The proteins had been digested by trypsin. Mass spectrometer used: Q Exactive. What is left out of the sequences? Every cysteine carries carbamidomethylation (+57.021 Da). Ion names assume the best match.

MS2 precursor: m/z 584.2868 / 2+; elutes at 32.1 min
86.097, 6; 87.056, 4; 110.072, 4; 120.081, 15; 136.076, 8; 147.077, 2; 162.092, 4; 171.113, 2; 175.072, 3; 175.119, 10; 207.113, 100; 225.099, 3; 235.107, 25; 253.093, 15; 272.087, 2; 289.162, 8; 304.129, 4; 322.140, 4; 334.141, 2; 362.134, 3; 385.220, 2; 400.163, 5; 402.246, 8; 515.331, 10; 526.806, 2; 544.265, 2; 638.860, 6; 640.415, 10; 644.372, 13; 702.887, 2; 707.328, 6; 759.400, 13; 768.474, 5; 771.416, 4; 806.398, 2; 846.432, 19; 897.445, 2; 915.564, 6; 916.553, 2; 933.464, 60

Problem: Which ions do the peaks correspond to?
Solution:
immonium L/I 86.097
immonium N 87.056
immonium F 120.081
int SS-CO 147.077
int SS 175.072
y1 175.119
a2 207.113
b2 235.107
y2 289.162
b3-H2O 304.129
b3 322.140
y3-NH3 385.220
y3 402.246
y4 515.331
y5 644.372
y6 759.400
y7 846.432
y8 933.464

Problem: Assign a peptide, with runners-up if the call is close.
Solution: SFSSDELLNR
Estimated probability: 99%
Lower-ranked matches: none

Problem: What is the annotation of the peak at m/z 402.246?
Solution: m/z 402.246, ion y3, the last 3 residues (LNR), charge 1+.